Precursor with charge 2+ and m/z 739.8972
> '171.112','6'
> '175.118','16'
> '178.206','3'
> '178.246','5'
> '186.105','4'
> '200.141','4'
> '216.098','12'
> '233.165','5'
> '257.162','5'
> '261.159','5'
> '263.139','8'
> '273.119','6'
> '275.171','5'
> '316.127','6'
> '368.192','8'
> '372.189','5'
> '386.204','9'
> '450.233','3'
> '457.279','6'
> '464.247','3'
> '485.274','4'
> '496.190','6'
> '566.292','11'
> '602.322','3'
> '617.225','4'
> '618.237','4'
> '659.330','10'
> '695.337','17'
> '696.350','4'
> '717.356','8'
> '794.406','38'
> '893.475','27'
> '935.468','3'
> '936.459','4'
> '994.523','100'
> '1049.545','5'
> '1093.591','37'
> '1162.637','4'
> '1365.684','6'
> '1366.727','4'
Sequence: LGSQVTVVEYLDR (99%)
PTMs: none | Formula: C65H107N17O22 | Error: +1.5 ppm | Explained intensity: 72% | Observed mass: 1477.780 Da | Residues the ladder does not order: L1-G2, S3-Q4, Y10-D12
Annotation: 994.523 -> y8 | 794.406 -> y6 | 1093.591 -> y9 | 893.475 -> y7 | 695.337 -> y5 | 175.118 -> y1 | 216.098 -> internal-SQ | 566.292 -> y4 | 386.204 -> b4 | 368.192 -> b4-H2O | 273.119 -> y2-NH3 | 171.112 -> b2 | 457.279 -> a5 | 372.189 -> internal-GSQV | 485.274 -> b5 | 602.322 -> y10-H2O^2+

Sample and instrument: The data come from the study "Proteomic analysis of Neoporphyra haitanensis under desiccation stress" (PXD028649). The sample derives from Pyropia haitanensis. The sample: material: thalli; treatment: desiccation to 5% relative water content. The proteins underwent trypsin digestion. Which instrument and fragmentation? Orbitrap Fusion Lumos and HCD.